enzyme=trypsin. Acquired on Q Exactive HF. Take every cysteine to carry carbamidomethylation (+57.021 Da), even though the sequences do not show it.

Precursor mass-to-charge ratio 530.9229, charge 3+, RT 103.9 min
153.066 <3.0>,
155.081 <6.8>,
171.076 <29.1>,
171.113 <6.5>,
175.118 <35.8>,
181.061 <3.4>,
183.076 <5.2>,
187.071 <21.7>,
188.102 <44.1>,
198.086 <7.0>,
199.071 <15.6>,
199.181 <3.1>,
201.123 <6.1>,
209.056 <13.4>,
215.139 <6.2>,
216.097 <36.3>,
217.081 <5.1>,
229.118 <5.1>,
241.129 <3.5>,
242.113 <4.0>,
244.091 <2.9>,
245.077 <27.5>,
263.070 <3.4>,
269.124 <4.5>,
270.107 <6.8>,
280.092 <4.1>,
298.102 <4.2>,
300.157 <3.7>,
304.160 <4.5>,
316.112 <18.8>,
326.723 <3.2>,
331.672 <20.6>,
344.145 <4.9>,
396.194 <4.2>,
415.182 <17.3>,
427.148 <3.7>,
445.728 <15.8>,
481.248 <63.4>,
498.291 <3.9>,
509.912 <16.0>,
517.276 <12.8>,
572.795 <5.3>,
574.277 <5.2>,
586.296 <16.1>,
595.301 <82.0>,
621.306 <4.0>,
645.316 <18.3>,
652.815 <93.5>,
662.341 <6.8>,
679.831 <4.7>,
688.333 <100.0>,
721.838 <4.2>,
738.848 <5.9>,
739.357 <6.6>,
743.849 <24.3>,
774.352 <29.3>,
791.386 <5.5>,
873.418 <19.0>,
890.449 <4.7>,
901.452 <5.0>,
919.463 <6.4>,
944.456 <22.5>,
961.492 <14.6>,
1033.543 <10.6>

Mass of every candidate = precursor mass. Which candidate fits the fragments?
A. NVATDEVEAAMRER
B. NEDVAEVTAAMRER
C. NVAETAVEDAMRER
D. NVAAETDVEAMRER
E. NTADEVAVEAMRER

NTADEVAVEAMRER, listed as E.

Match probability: 99%
Ions assigned:
688.333	y12 2+
652.815	y11 2+
595.301	y10 2+
481.248	y8 2+
188.102	a2
216.097	b2
175.118	y1
774.352	y6-NH3
245.077	internal-DE
944.456	y8-NH3
187.071	internal-AD
331.672	y5 2+
873.418	y7-NH3
316.112	internal-ADE
645.316	y5-NH3
415.182	internal-ADEV
586.296	y10-H2O 2+
445.728	y7 2+
199.071	b2-NH3
961.492	y8
198.086	b2-H2O
270.107	b3-NH3
662.341	y5
171.113	internal-VA
201.123	internal-EV-CO
791.386	y6
574.277	y4-NH3
217.081	internal-DE-CO
229.118	internal-EV
344.145	internal-DEV
890.449	y7
269.124	b3-H2O
304.160	y2
298.102	internal-ADE-H2O
396.194	y6 2+
300.157	internal-EVA